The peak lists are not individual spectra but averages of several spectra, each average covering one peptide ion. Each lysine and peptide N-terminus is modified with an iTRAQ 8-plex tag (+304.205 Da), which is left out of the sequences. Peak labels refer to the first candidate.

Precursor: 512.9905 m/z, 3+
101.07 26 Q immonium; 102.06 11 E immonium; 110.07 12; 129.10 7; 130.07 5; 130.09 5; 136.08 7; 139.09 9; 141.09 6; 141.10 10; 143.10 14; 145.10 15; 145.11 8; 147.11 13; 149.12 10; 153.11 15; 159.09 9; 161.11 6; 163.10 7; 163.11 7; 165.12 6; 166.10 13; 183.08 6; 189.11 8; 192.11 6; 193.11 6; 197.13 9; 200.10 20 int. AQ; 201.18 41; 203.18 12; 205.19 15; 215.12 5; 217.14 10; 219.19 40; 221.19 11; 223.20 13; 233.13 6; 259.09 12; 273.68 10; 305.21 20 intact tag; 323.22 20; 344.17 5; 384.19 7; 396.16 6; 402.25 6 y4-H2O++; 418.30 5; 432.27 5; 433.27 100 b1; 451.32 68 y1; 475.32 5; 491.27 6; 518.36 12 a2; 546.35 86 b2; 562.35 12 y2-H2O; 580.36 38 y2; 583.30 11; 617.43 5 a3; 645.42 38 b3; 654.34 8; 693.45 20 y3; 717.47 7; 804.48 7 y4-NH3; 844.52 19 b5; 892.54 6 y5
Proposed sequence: QLVAQLEK (very high)
Modified residues: only the fixed ones | Monoisotopic mass: 1535.9497 Da | Intensity explained: 51% | Organism: Escherichia coli

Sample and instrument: The sample was taken from Escherichia coli. Fragmentation | HCD.